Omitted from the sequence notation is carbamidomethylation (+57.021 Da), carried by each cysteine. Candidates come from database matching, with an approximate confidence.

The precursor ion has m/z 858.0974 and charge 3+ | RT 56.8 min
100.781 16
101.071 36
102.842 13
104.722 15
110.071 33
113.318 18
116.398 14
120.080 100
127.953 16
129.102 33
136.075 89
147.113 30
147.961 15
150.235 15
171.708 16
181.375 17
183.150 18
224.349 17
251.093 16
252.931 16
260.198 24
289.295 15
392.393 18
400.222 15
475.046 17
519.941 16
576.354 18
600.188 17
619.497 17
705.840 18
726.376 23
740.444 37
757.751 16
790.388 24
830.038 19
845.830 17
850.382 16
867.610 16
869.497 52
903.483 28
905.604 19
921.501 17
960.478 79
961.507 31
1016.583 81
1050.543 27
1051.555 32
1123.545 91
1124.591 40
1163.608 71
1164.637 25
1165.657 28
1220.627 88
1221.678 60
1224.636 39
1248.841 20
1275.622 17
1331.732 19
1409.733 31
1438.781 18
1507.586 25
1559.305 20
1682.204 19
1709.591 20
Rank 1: (+42.01)-EFDRVTLGYTQGFFETEHLLK [very likely, 90%]
PTMs: acetylation on the N-terminus; Molecular formula: C119H174N28O36; Monoisotopic mass: 2571.2646 Da; Mass error: +2.3 ppm; Bond coverage: 8 of 20; Protein: UDP-glucuronosyltransferase 1A4 (UGT1A4, P22310); Protein positions: 88-108; Protein's organism: Homo sapiens; Order not shown by the fragments: E1-T6, L7-G8, T10-Q11, F13-E15, T16-L19
Marked peaks: 147.113 y1; 260.198 y2; 740.444 y6; 1163.608 y9; 1220.627 y10; 790.388 b6; 960.478 b8; 1123.545 b9; 129.102 y1-H2O; 101.071 Imm-Q; 110.071 Imm-H; 120.080 Imm-F; 136.075 Imm-Y

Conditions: Sample source (organism): Homo sapiens. Digestion enzyme: trypsin. Fragmentation was done with HCD.